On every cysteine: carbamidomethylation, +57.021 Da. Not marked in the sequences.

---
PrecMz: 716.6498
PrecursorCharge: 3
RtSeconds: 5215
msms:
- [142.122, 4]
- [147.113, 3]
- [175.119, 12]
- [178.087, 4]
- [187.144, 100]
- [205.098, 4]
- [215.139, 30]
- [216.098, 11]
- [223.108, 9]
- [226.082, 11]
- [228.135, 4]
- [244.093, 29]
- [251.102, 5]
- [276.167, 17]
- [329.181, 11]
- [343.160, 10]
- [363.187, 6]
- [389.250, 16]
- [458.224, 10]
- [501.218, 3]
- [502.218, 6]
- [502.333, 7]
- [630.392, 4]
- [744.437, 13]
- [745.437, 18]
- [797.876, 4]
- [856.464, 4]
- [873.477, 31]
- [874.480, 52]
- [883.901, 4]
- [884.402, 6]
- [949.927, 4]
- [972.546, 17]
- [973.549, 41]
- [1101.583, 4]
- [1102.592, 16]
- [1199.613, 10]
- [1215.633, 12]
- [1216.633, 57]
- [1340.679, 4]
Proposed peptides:
1. YSMGDAPDYDRSQWLSEK, probability 90%
Modified residues: none
Chemical formula: C93H134N24O33S
Theoretical neutral mass: 2146.9266 Da
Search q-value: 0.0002
Precursor neutral mass: 2146.928 Da
Stretches of unproven order: Y1-S2, G4-D5, A6-L15, S16-E17
Explained peaks: 147.113 (y(1)); 223.108 (a(2)); 251.102 (b(2)); 363.187 (y(3)); 797.876 (y(13)++); 883.901 (y(15)++); 884.402 (y(15)++ M+1)

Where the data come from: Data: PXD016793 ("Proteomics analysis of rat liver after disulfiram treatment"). Sample: Rattus norvegicus. Recorded for this sample: strain: Sprague-Dawley; material: liver; treatment: disulfiram; dose: 100 mg/kg body weight; medium: standard diet; time: 12 weeks. The digestion used trypsin. Acquisition details: instrument Q Exactive, fragmentation HCD.